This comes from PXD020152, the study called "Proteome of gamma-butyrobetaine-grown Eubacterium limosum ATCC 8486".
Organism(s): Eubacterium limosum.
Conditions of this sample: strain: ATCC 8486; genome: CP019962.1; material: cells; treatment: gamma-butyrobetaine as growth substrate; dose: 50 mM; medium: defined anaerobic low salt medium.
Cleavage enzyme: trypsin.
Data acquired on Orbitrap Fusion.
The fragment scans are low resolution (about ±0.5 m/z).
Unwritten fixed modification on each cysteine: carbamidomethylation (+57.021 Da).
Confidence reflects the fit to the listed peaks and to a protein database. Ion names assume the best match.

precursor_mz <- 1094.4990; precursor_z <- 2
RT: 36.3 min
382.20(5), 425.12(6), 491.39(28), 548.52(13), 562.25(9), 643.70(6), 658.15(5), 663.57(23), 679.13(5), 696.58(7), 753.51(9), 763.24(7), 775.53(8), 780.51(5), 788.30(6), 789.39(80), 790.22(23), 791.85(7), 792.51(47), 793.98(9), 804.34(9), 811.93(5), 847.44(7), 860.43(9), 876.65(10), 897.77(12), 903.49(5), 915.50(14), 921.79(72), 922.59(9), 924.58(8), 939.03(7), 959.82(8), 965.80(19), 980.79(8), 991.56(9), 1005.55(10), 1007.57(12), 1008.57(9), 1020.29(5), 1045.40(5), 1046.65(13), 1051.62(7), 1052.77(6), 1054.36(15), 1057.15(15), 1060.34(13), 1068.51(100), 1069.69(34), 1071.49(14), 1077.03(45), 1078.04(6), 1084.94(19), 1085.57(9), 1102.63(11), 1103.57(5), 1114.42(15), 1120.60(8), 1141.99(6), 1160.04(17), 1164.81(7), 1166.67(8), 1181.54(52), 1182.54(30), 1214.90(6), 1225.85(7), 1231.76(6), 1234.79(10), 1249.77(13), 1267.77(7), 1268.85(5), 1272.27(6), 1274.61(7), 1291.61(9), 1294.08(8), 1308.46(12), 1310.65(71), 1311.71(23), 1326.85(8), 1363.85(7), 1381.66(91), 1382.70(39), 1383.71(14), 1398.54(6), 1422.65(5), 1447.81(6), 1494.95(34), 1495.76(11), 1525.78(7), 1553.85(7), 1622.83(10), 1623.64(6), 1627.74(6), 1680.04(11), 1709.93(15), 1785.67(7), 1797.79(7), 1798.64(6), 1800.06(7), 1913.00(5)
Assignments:
mz,ion
491.39,y4
562.25,y5
663.57,y6
775.53,y7-NH3
789.39,b7-H2O
790.22,b7-H2O isotope
792.51,y7
811.93,y14^2
860.43,b8-H2O
903.49,y8-H2O
921.79,y8
922.59,y8 isotope
965.80,y17^2
1007.57,b9
1008.57,b9 isotope
1051.62,y9-NH3
1052.77,y9-NH3 isotope
1068.51,y9
1069.69,y9 isotope
1085.57,p-H2O^2
1102.63,b10-H2O
1120.60,b10
1181.54,y10
1182.54,y10 isotope
1249.77,b11-H2O
1267.77,b11
1268.85,b11 isotope
1310.65,y11
1311.71,y11 isotope
1363.85,y12-H2O
1381.66,y12
1382.70,y12 isotope
1494.95,y13
1495.76,y13 isotope
1525.78,b13
1622.83,y14
1623.64,y14 isotope
1709.93,y15
Ranking: {"EEGYSQIAELFEETATNEK": "99%"}
Modified residues: none; Intensity explained: 63%; Bond coverage: 13 of 18; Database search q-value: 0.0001